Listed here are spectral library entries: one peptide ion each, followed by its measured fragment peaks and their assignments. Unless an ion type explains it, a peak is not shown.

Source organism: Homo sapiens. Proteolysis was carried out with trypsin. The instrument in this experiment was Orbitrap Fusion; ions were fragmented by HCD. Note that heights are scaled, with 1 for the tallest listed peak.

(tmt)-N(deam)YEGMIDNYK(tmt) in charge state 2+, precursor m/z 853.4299
230.170/1.000 <tag ion> | 345.196/0.320 <b1> | 376.275/0.814 <y1>
508.260/0.121 <b2> | 539.339/0.415 <y2> | 609.308/0.088 <a3>
637.303/0.269 <b3> | 653.382/0.470 <y3> | 694.326/0.170 <b4>
768.409/0.235 <y4> | 797.374/0.101 <a5> | 825.366/0.355 <b5>
844.416/0.171 <precursor-H2O(2+)> | 844.918/0.323 <precursor-NH3(2+)> | 881.498/0.137 <y5>
938.449/0.216 <b6> | 1053.477/0.583 <b7> | 1069.557/0.232 <y7>
1167.516/0.334 <b8> | 1198.593/0.082 <y8> | 1199.587/0.103 <y8 isotope>
1330.575/0.131 <b9> | 1361.664/0.124 <y9> | 1362.656/0.154 <y9 isotope>
Probability correct: 0.99

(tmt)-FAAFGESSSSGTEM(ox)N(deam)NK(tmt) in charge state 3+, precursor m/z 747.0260
102.055/0.129 <imm(E)> | 120.081/0.145 <imm(F)> | 187.071/0.175 <int(GE)>
230.170/0.490 <tag ion> | 344.694/0.069 <y4-CH4SO(2+)> | 376.275/0.708 <y1>
376.694/0.167 <y4(2+)> | 377.238/0.136 <b1> | 448.275/0.175 <b2>
490.319/0.854 <y2> | 511.245/0.118 <y7-H2O(2+)> | 519.313/0.624 <b3>
588.320/0.123 <y3-NH3> | 605.346/1.000 <y3> | 666.382/0.734 <b4>
688.384/0.397 <y4-CH4SO> | 723.404/0.629 <b5> | 752.381/0.482 <y4>
817.424/0.177 <y5-CH4SO> | 824.452/0.162 <a6> | 852.446/0.919 <b6>
863.409/0.099 <y5-H2O> | 881.422/0.155 <y5> | 921.468/0.262 <b7-H2O>
939.477/0.476 <b7> | 975.494/0.156 <y7-CH4SO> | 982.465/0.097 <y6>
998.510/0.112 <a8> | 1008.495/0.156 <b8-H2O> | 1026.509/0.317 <b8>
1039.499/0.136 <y7> | 1062.525/0.118 <y8-CH4SO> | 1085.547/0.079 <a9>
1095.531/0.178 <b9-H2O> | 1113.541/0.261 <b9> | 1126.524/0.088 <y8>
1172.578/0.077 <a10> | 1182.560/0.131 <b10-H2O> | 1200.572/0.138 <b10>
1257.596/0.089 <b11>
Probability correct: 0.95
Could also be: (tmt)-FAAFGESSSSGTEM(ox)NN(deam)K(tmt) (0.05)

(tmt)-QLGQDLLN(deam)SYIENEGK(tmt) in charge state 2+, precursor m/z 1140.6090
230.170/0.681 <tag ion> | 330.233/0.145 <a1> | 358.229/0.491 <b1>
376.276/0.337 <y1> | 433.297/0.413 <y2> | 443.318/0.062 <a2>
471.313/0.337 <b2> | 528.335/0.115 <b3> | 562.342/0.139 <y3>
628.399/0.052 <a4> | 656.393/0.188 <b4> | 676.382/0.270 <y4>
771.420/0.947 <b5> | 787.416/0.060 <y5-H2O> | 805.428/0.272 <y5>
856.511/0.073 <a6> | 884.505/0.536 <b6> | 918.510/0.122 <y6>
969.590/0.074 <a7> | 997.589/0.473 <b7> | 1081.573/0.121 <y7>
1095.583/0.088 <b8-NH3> | 1112.616/0.935 <b8> | 1131.608/0.217 <precursor-H2O(2+)>
1132.098/0.544 <precursor-NH3(2+)> | 1150.591/0.060 <y8-H2O> | 1151.587/0.087 <y8-NH3>
1168.604/1.000 <y8> | 1199.648/0.127 <b9> | 1265.627/0.054 <y9-H2O>
1283.631/0.668 <y9> | 1362.707/0.105 <b10> | 1396.711/0.209 <y10>
1475.790/0.091 <b11> | 1509.797/0.275 <y11> | 1604.834/0.112 <b12>
1624.815/0.087 <y12> | 1809.909/0.083 <y14> | 1905.956/0.061 <y15-NH3>
1923.002/0.106 <y15>
Probability correct: 0.99